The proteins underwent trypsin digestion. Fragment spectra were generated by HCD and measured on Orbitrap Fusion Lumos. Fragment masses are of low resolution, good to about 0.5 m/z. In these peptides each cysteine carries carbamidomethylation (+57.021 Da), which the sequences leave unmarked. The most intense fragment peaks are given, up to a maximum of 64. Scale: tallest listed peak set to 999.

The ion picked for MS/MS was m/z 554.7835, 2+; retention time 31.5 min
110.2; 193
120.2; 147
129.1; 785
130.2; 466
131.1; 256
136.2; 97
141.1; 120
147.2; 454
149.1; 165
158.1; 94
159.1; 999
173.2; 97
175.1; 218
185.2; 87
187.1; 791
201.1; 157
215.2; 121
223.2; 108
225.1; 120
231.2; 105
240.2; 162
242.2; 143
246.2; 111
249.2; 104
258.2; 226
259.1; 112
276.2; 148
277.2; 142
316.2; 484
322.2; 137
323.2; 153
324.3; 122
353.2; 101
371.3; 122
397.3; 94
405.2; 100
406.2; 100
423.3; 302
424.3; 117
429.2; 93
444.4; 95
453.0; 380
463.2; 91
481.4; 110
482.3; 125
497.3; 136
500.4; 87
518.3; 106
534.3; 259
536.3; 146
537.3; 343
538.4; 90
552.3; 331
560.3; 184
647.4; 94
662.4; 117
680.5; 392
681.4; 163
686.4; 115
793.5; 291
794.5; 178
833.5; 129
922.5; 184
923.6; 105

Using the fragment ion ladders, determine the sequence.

The precursor sits at m/z 554.7835 with charge 2+, so the neutral mass is 1107.552 Da.

y ladder, starting at 19.018 for water plus a proton, read from the C-terminus:
y1 147.2: +128.2 = K/Q
y2 276.2: +129.0 = E
y3 423.3: +147.1 = F
y4 552.3: +129.0 = E
y5 680.5: +128.2 = K/Q
y6 793.5: +113.0 = L/I
y7 922.5: +129.0 = E
What remains between the final y ion and the whole peptide (MH+)? 186.1 = possibly W, or A + D, or E + G, or S + V (order not shown)

b ladder from the N-terminus, baseline proton = 1.007:
b 187.1: +186.1 = possibly W, or A + D, or E + G, or S + V (order not shown)
b 316.2: +129.1 = E
b 429.2: +113.0 = L/I
b 686.4: +257.2 = possibly A + W, or C(+57.02) + P, or E + K/Q, or R + T (order not shown)
b 833.5: +147.1 = F
Remainder from the last b ion to MH+ minus water: 257.0 = possibly A + W, or C(+57.02) + P, or E + K/Q, or R + T (order not shown)

These steps get as far as {186.1}EL(K/Q)EFE(K/Q), leaving the gaps open. Read L as L or I.

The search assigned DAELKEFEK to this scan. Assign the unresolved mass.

- DA: calculated 186.064, observed 186.1
Peptide mass: 1107.545 Da (calculated).

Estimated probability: 0.99
Fragment assignments: 120.2 = Imm-F | 129.1 = y1-H2O | 147.2 = y1 | 159.1 = a2 | 187.1 = b2 | 258.2 = y2-H2O | 276.2 = y2 | 316.2 = b3 | 397.3 = y6^2+ | 423.3 = y3 | 424.3 = y3 M+1 | 429.2 = b4 | 497.3 = y8^2+ | 534.3 = y4-H2O | 552.3 = y4 | 662.4 = y5-H2O | 680.5 = y5 | 681.4 = y5 M+1 | 686.4 = b6 | 793.5 = y6 | 794.5 = y6 M+1 | 833.5 = b7 | 922.5 = y7 | 923.6 = y7 M+1